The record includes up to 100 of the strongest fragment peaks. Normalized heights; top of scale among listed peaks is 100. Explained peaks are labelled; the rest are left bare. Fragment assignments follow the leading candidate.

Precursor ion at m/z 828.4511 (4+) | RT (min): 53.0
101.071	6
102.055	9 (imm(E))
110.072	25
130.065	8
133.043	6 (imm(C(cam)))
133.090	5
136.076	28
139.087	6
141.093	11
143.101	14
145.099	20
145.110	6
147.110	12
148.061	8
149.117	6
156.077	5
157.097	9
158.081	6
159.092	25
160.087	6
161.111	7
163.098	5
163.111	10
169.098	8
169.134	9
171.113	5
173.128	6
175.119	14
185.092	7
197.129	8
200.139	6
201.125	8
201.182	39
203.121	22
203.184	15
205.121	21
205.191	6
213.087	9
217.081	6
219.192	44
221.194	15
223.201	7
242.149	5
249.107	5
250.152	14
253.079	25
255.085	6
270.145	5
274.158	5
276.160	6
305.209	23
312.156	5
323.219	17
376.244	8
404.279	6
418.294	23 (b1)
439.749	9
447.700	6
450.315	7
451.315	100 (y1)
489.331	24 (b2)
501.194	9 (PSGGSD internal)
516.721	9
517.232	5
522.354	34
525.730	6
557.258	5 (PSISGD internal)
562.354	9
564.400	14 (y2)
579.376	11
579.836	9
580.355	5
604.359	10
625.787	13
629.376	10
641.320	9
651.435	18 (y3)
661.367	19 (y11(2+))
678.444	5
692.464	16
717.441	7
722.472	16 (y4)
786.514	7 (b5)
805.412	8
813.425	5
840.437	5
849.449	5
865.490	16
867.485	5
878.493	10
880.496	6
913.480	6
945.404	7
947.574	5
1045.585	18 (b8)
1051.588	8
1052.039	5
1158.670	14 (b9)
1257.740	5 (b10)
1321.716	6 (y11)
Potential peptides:
- [+304.2054]-LAPSISGDLVSC[+57.0215]LGVSEPSGGSDVASLK[+304.2054]: highly likely, 90%
Mods: an iTRAQ 8-plex tag on the N-terminus, carbamidomethylation on C12 and an iTRAQ 8-plex tag on K28
Molecular formula: C128[13C]14H240N36[15N]2O49S
Calculated mass: 3309.7587 Da
Precursor mass error: +5.0 ppm
Share of listed intensity explained: 25%
Protein's organism: Penaeus vannamei
Measured neutral mass: 3309.775 Da

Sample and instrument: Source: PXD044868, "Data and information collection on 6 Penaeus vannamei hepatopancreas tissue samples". Sample from Penaeus vannamei. The sample: material: hepatopancreas; treatment: white spot syndrome virus infection; time: 12 h post infection. Protease: trypsin. Instrument: Q Exactive HF.